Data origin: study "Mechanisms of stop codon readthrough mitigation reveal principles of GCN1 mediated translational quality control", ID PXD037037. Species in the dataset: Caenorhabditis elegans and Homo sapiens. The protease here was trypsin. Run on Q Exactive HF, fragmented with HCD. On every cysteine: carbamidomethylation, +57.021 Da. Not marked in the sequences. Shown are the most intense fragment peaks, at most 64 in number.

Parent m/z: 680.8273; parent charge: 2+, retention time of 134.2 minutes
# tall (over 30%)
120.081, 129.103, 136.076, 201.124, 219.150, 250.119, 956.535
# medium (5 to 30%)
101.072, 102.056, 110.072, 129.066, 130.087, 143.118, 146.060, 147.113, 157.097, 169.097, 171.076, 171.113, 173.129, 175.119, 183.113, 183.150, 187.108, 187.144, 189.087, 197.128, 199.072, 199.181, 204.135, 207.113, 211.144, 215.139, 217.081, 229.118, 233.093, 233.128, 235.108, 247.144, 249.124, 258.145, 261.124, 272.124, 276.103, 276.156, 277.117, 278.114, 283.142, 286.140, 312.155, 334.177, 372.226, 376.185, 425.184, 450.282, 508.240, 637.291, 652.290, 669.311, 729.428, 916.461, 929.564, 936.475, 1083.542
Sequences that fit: {"NYFSLVETMEK": "99%"}
Modifications: none
Molecular formula: C61H93N13O20S
Error: +1.5 ppm
Matched intensity: 40%
Cleavages seen: 6 of 10
Observed mass: 1359.640 Da
Peak assignments:
m/z 102.056: imm(E)
m/z 120.081: imm(F)
m/z 129.103: y1-H2O
m/z 130.087: y1-NH3
m/z 136.076: imm(Y)
m/z 147.113: y1
m/z 250.119: a2
m/z 258.145: y2-H2O
m/z 276.156: y2
m/z 278.114: b2
m/z 425.184: b3
m/z 508.240: y4
m/z 637.291: y5
m/z 936.475: y8
m/z 1083.542: y9